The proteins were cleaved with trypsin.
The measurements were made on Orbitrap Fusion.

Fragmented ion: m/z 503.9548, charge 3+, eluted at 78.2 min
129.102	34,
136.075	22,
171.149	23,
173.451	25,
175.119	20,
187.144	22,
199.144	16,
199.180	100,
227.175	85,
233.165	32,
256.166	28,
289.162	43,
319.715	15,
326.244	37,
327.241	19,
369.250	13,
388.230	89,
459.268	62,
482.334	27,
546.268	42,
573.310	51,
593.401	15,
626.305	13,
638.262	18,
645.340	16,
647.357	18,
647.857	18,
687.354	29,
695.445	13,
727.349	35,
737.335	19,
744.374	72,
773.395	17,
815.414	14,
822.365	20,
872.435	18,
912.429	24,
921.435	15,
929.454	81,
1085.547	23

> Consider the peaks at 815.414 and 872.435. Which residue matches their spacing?
Delta = 57.021; match: glycine (G) (residue mass 57.021).

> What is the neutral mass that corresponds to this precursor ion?
Using (m/z − 1.00728) × 3, the mass is 1508.843 Da.

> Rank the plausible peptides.
IIVVGVGGAGNNAVNR
P(correct): 99%
Also possible: none in contention

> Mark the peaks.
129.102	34 [?],
136.075	22 [?],
171.149	23 [internal VV-CO],
173.451	25 [?],
175.119	20 [y1],
187.144	22 [?],
199.144	16 [internal VV],
199.180	100 [a2],
227.175	85 [b2],
233.165	32 [?],
256.166	28 [internal VVG],
289.162	43 [y2],
319.715	15 [?],
326.244	37 [b3],
327.241	19 [?],
369.250	13 [internal IVVG],
388.230	89 [y3],
459.268	62 [y4],
482.334	27 [b5],
546.268	42 [?],
573.310	51 [y5],
593.401	15 [?],
626.305	13 [?],
638.262	18 [?],
645.340	16 [?],
647.357	18 [?],
647.857	18 [?],
687.354	29 [y6],
695.445	13 [b8],
727.349	35 [y7-NH3],
737.335	19 [?],
744.374	72 [y7],
773.395	17 [?],
815.414	14 [y8],
822.365	20 [?],
872.435	18 [y9],
912.429	24 [y10-NH3],
921.435	15 [?],
929.454	81 [y10],
1085.547	23 [y12]